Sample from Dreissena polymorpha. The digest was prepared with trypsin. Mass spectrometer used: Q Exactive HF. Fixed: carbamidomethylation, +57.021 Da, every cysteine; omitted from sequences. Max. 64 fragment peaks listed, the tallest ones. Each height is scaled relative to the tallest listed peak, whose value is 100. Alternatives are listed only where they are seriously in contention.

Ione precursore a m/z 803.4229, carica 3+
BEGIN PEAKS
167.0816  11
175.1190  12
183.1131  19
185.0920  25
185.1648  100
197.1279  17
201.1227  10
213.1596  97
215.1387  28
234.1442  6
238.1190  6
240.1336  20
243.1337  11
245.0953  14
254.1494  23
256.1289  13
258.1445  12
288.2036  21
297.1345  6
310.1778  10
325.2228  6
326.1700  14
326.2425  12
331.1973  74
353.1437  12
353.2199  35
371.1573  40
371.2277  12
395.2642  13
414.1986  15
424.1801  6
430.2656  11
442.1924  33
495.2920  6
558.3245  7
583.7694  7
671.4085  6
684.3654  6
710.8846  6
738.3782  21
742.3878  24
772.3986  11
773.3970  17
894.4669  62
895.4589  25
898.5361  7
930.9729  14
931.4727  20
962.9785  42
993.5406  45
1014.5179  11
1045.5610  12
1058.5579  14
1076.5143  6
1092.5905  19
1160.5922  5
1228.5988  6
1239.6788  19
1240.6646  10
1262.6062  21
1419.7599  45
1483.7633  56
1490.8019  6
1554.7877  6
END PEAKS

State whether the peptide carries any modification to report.
Yes, namely oxidation on M12.

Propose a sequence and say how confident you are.
VIISAPSADAPM(ox)FVVGVNEGKYK (99%)

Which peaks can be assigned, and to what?
167.08: internal PS-H2O; 183.11: internal IS-H2O; 185.09: internal PS; 185.16: a2+; 201.12: internal IS; 213.16: b2+; 238.12: internal SAP-H2O; 245.10: internal PM(ox); 256.13: internal SAP; 310.18: y2+; 326.24: b3+; 371.16: internal PSAD; 395.26: b4-H2O+; 442.19: internal PSADA; 495.29: y4+; 738.38: y6+; 742.39: y13++; 894.47: y8+; 930.97: y18-CH4SO++; 931.47: y18-CH4SO++ 13C; 962.98: y18++; 993.54: y9+; 1092.59: y10+; 1239.68: y11+; 1419.76: y13-CH4SO+; 1483.76: y13+; 1490.80: y14-CH4SO+; 1554.79: y14+

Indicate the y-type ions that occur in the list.
y2, y4, y6, y8, y9, y10, y11, y13, y14 and y18.

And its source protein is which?
Glyceraldehyde-3-phosphate dehydrogenase (DPMN_123012, A0A9D4GTI0), residues 119 to 141.